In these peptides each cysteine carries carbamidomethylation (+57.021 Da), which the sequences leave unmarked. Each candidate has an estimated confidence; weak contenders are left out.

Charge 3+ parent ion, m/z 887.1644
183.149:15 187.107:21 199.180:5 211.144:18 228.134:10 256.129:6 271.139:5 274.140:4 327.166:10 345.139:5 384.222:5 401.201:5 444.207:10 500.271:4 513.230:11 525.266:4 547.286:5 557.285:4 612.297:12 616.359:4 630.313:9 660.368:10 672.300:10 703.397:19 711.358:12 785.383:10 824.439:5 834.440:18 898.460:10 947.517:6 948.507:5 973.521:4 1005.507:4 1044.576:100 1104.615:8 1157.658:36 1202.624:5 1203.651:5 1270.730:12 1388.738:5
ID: SVSAADVVLYGVNLILPLMSQDLLK as its M+1 isotope - good
Calculated monoisotopic mass: 2657.4714 Da
Bonds covered: 11 of 24
Precursor neutral mass: 2658.471 Da (M+1 peak)
Residues the ladder does not order: S1-V2, A4-V7, V8-Y10, G11-L14, Q21-K25
Assignments:
183.149 15 LP-CO internal
187.107 21 b2
199.180 5 n/a
211.144 18 LP internal
228.134 10 NL internal
256.129 6 b3-H2O
271.139 5 GVN internal
274.140 4 b3
327.166 10 b4-H2O
345.139 5 SAAD internal
384.222 5 GVNL internal
401.201 5 n/a
444.207 10 SQDL internal
500.271 4 n/a
513.230 11 b6-H2O
525.266 4 n/a
547.286 5 n/a
557.285 4 n/a
612.297 12 b7-H2O
616.359 4 y5
630.313 9 b7
660.368 10 n/a
672.300 10 PLMSQD internal
703.397 19 y6
711.358 12 b8-H2O
785.383 10 n/a
824.439 5 b9-H2O
834.440 18 y7
898.460 10 n/a
947.517 6 y8
948.507 5 n/a
973.521 4 n/a
1005.507 4 b10
1044.576 100 y9
1104.615 8 n/a
1157.658 36 y10
1202.624 5 n/a
1203.651 5 n/a
1270.730 12 y11
1388.738 5 b14

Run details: Taxonomy: Homo sapiens. Protease for the digest: trypsin. Note that fragmentation was by HCD.